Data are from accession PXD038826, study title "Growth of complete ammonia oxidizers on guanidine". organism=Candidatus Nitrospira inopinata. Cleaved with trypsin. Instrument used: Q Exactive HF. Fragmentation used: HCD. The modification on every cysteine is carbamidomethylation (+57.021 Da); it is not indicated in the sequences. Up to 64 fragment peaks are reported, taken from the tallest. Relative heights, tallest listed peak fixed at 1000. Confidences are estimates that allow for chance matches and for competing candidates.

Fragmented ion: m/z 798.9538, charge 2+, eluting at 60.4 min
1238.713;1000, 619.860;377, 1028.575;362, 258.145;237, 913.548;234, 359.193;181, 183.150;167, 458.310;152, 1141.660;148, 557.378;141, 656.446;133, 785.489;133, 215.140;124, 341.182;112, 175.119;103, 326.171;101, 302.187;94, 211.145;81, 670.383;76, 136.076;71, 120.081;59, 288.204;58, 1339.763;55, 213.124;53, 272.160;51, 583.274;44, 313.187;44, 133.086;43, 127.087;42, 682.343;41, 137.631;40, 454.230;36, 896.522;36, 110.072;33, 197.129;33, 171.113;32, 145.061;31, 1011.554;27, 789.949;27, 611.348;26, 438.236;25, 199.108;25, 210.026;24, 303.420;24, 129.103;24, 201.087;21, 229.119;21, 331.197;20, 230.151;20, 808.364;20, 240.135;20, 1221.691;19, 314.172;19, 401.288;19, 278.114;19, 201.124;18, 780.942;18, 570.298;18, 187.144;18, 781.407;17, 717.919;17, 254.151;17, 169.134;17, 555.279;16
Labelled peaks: 175.119: y1 +R, 288.204: y2 +L, 401.288: y3 +L, 458.310: y4 +G, 557.378: y5 +V, 656.446: y6 +V, 785.489: y7 +E, 913.548: y8 +Q, 1028.575: y9 +D, 1141.660: y10 +L, 1238.713: y11 +P, 619.860: y11 2+, 1339.763: y12 +T, 670.383: y12 2+, 145.061: b2 +SG, 258.145: b3 +L, 359.193: b4 +T, 896.522: y8-NH3, 1011.554: y9-NH3, 1221.691: y11-NH3, 611.348: y11-NH3 2+, 717.919: y13-H2O 2+, 240.135: b3-H2O, 341.182: b4-H2O, 438.236: b5-H2O, 230.151: a3, 331.197: a4, 789.949: precursor-H2O 2+, 171.113: internal GL, 183.150: internal PL-CO, 187.144: internal LT-CO, 197.129: internal LT-H2O, 199.108: internal TP, 201.124: internal LD-CO, 211.145: internal PL, 215.140: internal LT, 229.119: internal LD, 254.151: internal GLT-H2O, 272.160: internal GLT, 326.171: internal PLD, 454.230: internal PLDQ, 583.274: internal PLDQE, 682.343: internal PLDQEV
Possible peptides:
1) SGLTPLDQEVVGLLR (99%)
Calculated mass: 1595.8883 Da | Precursor mass error: +3.0 ppm | Bonds covered: 13 of 14 | Protein's organism: Candidatus Nitrospira | Residues whose order the peaks leave open: S1-G2